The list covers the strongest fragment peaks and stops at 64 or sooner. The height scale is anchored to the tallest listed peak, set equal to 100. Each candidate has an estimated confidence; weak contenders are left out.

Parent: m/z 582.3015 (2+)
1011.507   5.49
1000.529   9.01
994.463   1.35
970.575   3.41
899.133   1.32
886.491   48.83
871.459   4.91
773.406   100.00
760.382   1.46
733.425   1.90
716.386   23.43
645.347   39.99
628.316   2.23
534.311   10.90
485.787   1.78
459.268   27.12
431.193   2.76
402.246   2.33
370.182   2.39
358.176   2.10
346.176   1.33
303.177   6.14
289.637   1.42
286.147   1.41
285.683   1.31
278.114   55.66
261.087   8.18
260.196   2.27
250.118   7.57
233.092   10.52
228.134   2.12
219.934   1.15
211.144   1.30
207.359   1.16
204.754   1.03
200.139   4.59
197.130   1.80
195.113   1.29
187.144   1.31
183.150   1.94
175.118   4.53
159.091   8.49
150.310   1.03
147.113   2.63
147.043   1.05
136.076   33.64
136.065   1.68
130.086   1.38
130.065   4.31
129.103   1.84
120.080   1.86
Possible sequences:
1) YNIGAWGVAGR (0.99)
PTMs: none
Molecular formula: C53H78N16O14
Mass error: +0.1 ppm
Bond coverage: 9 of 10
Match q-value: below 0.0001
Measured neutral mass: 1162.588 Da
Identified fragments:
175.118 y1
303.177 y3
402.246 y4
459.268 y5
645.347 y6
716.386 y7
773.406 y8
886.491 y9
1000.529 y10
278.114 b2
286.147 y3-NH3
628.316 y6-NH3
261.087 b2-NH3
431.193 b4-NH3
250.118 a2
200.139 int. NI-CO
228.134 int. NI
136.076 Imm-Y
159.091 Imm-W

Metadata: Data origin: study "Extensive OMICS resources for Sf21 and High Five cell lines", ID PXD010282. The study's record names Spodoptera frugiperda and Trichoplusia ni. Sample conditions: strain: High Five; material: cells; extract: tryptic peptides, high pH reversed-phase prefractionated; method: MaxQuant Andromeda peak list, HCD FTMS. Protease used: trypsin. The peak lists were processed by MaxQuant, which moves fragments of known charge to their 1+ m/z.